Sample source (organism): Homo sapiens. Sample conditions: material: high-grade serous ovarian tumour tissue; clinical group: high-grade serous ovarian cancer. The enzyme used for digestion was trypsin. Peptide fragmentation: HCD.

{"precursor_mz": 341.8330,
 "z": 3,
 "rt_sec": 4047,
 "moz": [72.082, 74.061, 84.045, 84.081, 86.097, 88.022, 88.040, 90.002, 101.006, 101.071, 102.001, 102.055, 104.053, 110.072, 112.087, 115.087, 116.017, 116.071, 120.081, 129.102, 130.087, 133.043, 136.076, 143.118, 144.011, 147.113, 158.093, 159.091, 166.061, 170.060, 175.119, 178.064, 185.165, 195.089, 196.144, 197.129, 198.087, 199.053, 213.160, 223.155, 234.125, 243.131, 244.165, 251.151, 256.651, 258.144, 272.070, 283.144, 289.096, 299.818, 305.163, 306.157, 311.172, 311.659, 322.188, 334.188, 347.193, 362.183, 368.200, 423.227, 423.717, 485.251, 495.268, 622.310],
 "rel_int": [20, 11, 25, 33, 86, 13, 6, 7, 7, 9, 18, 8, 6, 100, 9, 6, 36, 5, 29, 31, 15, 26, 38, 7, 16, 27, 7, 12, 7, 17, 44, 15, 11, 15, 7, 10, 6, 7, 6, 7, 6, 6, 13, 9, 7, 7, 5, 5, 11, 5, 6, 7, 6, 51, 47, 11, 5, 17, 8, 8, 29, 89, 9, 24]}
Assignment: C(cam)QLHYFR
Match confidence: almost certain
Next best: none close
Formula: C46H66N14O11S
Monoisotopic mass: 1022.4756 Da
Error: +1.5 ppm
Bond coverage: 5 of 6
Source protein: Laminin subunit beta-3 (LAMB3, Q13751)
Location: 358-364
Measured neutral mass: 1022.477 Da
Assignments: 84.045 imm(Q-NH3), 86.097 imm(L/I), 101.071 imm(Q), 110.072 imm(H), 112.087 imm(R-NH3), 120.081 imm(F), 133.043 a1, 136.076 imm(Y), 158.093 y1-NH3, 175.119 y1, 223.155 int. LH-CO, 243.131 y3^2, 251.151 int. LH, 272.070 b2-NH3, 289.096 b2, 305.163 y2-NH3, 311.659 y4^2, 322.188 y2, 368.200 y5^2, 423.717 y6-NH3^2, 485.251 y3, 622.310 y4